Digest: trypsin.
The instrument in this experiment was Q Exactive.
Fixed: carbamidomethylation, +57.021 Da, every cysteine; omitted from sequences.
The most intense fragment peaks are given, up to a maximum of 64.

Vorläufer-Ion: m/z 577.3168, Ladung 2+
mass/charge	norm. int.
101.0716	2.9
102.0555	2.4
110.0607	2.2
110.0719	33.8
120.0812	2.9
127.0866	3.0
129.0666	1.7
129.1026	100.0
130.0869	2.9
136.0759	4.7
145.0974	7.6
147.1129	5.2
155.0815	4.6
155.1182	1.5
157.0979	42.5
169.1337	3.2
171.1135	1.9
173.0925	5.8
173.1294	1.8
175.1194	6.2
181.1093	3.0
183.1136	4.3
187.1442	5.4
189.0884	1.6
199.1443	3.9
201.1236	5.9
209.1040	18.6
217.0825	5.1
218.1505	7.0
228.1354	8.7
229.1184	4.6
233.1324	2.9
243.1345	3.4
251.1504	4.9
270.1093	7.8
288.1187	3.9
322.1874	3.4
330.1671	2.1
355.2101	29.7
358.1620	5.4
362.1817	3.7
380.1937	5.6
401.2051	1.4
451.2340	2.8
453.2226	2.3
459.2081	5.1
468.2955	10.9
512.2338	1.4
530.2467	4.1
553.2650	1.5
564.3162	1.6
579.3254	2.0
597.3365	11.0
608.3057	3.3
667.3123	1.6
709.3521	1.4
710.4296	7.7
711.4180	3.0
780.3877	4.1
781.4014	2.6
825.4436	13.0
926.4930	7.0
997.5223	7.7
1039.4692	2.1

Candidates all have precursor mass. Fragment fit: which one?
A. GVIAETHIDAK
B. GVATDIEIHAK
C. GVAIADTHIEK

Answer: B, GVATDIEIHAK. b and y ion matches: 4 for A, 11 for B and 5 for C.

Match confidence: near certain
Assigned peaks:
102.0555 Imm-E
110.0719 Imm-H
129.1026 a2
130.0869 y1-17
145.0974 int(AT-28)
147.1129 y1
155.0815 int(AT-18)
157.0979 b2
171.1135 int(VA)
173.0925 int(AT)
181.1093 int(HA-28)
189.0884 int(TD-28)
201.1236 y2-17
209.1040 int(HA)
217.0825 int(TD)
218.1505 y2
228.1354 b3
229.1184 int(DI)
243.1345 int(IE)
251.1504 int(IH)
270.1093 int(ATD-18)
288.1187 int(ATD)
322.1874 int(IHA)
330.1671 int(TDI)
355.2101 y3
358.1620 int(DIE)
362.1817 int(EIH-18)
380.1937 int(EIH)
401.2051 int(ATDI)
451.2340 int(EIHA)
459.2081 int(TDIE)
468.2955 y4
579.3254 y5-18
597.3365 y5
710.4296 y6
781.4014 b8-18
825.4436 y7
926.4930 y8
997.5223 y9